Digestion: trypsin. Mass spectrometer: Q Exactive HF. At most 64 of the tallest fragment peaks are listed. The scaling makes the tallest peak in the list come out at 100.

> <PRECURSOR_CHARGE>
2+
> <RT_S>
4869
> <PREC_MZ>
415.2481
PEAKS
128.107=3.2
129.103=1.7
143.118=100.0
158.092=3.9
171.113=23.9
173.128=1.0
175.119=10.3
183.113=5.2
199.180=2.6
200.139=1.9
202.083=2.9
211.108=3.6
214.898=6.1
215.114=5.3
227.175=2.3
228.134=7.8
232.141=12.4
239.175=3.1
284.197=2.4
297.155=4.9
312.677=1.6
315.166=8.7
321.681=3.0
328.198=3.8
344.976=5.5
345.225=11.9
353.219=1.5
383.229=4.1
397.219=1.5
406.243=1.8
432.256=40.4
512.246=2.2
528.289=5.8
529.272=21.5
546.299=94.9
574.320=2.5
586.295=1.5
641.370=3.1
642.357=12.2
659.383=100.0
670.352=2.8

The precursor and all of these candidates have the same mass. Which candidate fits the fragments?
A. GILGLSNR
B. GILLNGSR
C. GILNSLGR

Choose C, GILNSLGR. The number of matched b and y ions is 5 for A, 5 for B and 8 for C.

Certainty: 0.99
Explained peaks: 175.119: y1 | 232.141: y2 | 345.225: y3 | 432.256: y4 | 546.299: y5 | 659.383: y6 | 171.113: b2 | 284.197: b3 | 158.092: y1-NH3 | 215.114: y2-NH3 | 328.198: y3-NH3 | 528.289: y5-H2O | 529.272: y5-NH3 | 641.370: y6-H2O | 642.357: y6-NH3 | 321.681: y6-NH3++ | 143.118: a2 | 406.243: p-H2O++ | 199.180: internal IL-CO | 200.139: internal LN-CO | 202.083: internal NS | 227.175: internal IL | 228.134: internal LN | 297.155: internal LNS-H2O | 315.166: internal LNS